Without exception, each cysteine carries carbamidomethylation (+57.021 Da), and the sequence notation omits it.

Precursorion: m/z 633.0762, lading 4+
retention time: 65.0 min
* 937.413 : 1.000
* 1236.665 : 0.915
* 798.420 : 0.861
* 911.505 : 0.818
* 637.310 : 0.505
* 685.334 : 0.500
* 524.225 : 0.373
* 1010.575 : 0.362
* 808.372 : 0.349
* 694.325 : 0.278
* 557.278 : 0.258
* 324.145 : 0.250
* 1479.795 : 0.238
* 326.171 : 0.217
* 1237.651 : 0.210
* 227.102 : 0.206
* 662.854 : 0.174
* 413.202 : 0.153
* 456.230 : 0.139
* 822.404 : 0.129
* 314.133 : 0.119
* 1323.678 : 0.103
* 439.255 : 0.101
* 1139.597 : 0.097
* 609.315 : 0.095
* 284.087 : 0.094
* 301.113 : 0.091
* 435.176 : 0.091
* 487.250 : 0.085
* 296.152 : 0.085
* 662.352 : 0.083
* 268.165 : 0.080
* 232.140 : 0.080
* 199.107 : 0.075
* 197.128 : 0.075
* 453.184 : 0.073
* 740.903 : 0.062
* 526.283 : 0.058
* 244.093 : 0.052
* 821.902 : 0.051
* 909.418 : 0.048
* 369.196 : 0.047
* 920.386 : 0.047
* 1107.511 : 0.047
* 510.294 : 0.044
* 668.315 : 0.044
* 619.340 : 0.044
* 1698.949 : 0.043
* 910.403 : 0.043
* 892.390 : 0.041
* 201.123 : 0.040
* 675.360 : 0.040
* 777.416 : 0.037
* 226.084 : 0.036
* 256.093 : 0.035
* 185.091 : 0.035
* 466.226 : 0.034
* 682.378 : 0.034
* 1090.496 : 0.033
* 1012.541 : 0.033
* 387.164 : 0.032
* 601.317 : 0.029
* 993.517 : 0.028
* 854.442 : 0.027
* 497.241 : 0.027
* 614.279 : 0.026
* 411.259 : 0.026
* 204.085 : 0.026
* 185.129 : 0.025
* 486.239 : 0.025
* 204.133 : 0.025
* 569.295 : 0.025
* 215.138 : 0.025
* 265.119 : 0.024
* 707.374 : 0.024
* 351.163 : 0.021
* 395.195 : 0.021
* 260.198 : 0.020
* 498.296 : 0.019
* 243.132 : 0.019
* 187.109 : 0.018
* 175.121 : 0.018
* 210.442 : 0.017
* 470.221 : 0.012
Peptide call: HWEAIGNEIGVSPEVILQTSHGR 0.99
Mods: none | Chemical formula: C111H173N33O35 | Calculated mass: 2528.2772 Da | Mass error: -0.6 ppm | Backbone bonds with an ion: 21 of 22 | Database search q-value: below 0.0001 | Source protein: Uncharacterized protein (SMACR_02799, A0A8S8ZVC2) | Residues: 43-65 | Precursor neutral mass: 2528.276 Da
Peak identities:
175.121 → y1
185.091 → internal SP
185.129 → internal AI
187.109 → internal VS
199.107 → internal PE-CO
215.138 → internal EI-CO
226.084 → internal NE-H2O
227.102 → internal PE
232.140 → y2
243.132 → internal EI
244.093 → internal NE
296.152 → a2
301.113 → internal GNE
314.133 → internal SPE
324.145 → b2
326.171 → internal PEV
369.196 → y3
387.164 → internal WEA
413.202 → internal VSPE
435.176 → b3-H2O
439.255 → internal PEVI
453.184 → b3
456.230 → y4
524.225 → b4
557.278 → y5
609.315 → a5
637.310 → b5
662.352 → y12 2+
668.315 → y6-NH3
685.334 → y6
694.325 → b6
798.420 → y7
808.372 → b7
909.418 → a8
911.505 → y8
920.386 → b8-NH3
937.413 → b8
1010.575 → y9
1090.496 → b10-NH3
1107.511 → b10
1139.597 → y10
1236.665 → y11
1323.678 → y12
1479.795 → y14

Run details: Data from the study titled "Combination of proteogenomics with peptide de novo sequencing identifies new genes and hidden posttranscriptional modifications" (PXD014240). This sample is of Sordaria macrospora origin. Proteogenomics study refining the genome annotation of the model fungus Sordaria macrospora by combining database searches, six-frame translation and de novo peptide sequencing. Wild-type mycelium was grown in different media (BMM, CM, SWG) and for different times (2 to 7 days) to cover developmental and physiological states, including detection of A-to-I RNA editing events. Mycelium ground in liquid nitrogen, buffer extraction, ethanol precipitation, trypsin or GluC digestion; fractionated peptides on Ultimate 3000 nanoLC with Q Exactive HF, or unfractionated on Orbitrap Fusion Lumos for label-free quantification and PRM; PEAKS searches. The sample: strain: R19027 (wild type); genotype: wild type; genome: PRJNA391581; material: mycelium; time: 7 days; medium: BMM liquid medium; method: trypsin digestion, pH 8. Proteins were cut into peptides with trypsin.